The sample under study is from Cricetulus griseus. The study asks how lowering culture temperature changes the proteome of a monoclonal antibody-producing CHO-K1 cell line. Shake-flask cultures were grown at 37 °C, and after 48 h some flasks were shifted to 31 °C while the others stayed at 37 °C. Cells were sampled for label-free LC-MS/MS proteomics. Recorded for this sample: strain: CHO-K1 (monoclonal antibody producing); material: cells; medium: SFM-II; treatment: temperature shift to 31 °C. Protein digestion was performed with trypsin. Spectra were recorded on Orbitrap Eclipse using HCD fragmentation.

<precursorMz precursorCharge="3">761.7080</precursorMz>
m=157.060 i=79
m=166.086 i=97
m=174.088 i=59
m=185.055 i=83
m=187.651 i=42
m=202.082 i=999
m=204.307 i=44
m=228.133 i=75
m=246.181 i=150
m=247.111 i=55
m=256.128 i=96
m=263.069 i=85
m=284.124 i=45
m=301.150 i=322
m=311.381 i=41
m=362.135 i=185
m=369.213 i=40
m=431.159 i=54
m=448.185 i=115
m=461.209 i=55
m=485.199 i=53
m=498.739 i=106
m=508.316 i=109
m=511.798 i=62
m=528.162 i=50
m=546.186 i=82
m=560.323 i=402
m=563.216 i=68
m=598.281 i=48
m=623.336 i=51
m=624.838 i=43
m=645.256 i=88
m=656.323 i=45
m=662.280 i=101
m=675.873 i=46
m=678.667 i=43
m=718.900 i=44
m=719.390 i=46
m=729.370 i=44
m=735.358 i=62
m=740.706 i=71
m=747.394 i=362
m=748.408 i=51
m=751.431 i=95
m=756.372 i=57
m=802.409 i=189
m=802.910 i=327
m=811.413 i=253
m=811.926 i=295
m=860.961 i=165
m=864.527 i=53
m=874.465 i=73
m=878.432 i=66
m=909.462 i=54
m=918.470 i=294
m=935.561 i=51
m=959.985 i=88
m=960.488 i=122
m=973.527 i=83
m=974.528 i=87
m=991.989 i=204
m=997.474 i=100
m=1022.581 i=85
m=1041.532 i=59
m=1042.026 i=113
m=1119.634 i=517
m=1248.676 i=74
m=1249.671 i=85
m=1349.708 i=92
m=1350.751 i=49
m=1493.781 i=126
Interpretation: SNVM[+15.9949]DVQGSTEPSAIKDYVVK (firm)
Modified residues: oxidation on M4 | Molecular formula: C97H159N25O36S | Mass error: -3.4 ppm | Bonds covered: 16 of 20 | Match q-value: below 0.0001 | Residues whose order the peaks leave open: S1-N2, G8-S9, Y18-V19, V20-K21
Labelled peaks: 246.181: y2; 508.316: y4; 623.336: y5; 751.431: y6; 864.527: y7; 935.561: y8; 1022.581: y9; 511.798: y9++; 1119.634: y10; 560.323: y10++; 1248.676: y11; 624.838: y11++; 1349.708: y12; 1493.781: y14; 747.394: y14++; 811.413: y15++; 860.961: y16++; 918.470: y17++; 991.989: y18++; 1041.532: y19++; 202.082: b2; 301.150: b3; 448.185: b4; 563.216: b5; 662.280: b6; 802.409: y15-H2O++; 802.910: y15-NH3++; 909.462: y17-H2O++; 959.985: y18-CH4SO++; 185.055: b2-NH3; 284.124: b3-NH3; 431.159: b4-NH3; 546.186: b5-NH3; 598.281: b6-CH4SO; 645.256: b6-NH3; 174.088: a2; 228.133: internal-VQ; 247.111: internal-VM[+15.9949]; 256.128: internal-PSA; 263.069: internal-M[+15.9949]D; 362.135: internal-VM[+15.9949]D; 369.213: internal-PSAI; 461.209: internal-VM[+15.9949]DV; 960.488: y18-CH4SO++ isotope; 1042.026: y19++ isotope; 1249.671: y11 isotope